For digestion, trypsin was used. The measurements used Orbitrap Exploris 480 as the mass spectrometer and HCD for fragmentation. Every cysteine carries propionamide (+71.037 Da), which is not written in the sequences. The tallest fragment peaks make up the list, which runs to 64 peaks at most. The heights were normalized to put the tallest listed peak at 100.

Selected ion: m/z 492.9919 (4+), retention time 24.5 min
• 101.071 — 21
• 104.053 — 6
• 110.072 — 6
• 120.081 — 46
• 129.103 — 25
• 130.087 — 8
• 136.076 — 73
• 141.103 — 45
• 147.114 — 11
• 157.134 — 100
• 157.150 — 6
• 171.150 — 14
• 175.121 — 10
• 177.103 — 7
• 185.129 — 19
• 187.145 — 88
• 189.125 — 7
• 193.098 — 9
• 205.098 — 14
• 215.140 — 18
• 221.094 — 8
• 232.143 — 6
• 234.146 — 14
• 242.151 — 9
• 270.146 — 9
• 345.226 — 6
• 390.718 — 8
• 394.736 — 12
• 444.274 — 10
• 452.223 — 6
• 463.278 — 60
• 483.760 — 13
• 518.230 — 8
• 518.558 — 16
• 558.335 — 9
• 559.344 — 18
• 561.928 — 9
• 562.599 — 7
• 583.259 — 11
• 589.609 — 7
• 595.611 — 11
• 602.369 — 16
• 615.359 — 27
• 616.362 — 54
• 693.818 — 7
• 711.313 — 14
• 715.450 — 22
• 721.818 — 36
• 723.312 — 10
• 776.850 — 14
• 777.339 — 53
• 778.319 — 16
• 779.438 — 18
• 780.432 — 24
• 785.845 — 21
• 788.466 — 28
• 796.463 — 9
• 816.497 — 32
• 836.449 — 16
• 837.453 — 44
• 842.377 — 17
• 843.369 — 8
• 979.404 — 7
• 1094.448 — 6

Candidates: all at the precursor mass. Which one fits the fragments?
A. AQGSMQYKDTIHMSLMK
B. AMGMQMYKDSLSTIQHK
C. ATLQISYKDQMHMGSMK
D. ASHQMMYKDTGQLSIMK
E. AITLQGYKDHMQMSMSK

E

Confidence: very strong, 99%
Fragment assignments: 147.114 = y1, 234.146 = y2, 452.223 = y4, 583.259 = y5, 711.313 = y6, 979.404 = y8, 1094.448 = y9, 721.818 = y12^2+, 785.845 = y13^2+, 842.377 = y14^2+, 561.928 = y14^3+, 595.611 = y15^3+, 185.129 = b2, 129.103 = y1-H2O, 130.087 = y1-NH3, 776.850 = y13-H2O^2+, 777.339 = y13-NH3^2+, 157.134 = a2, 101.071 = immonium Q, 104.053 = immonium M, 110.072 = immonium H, 136.076 = immonium Y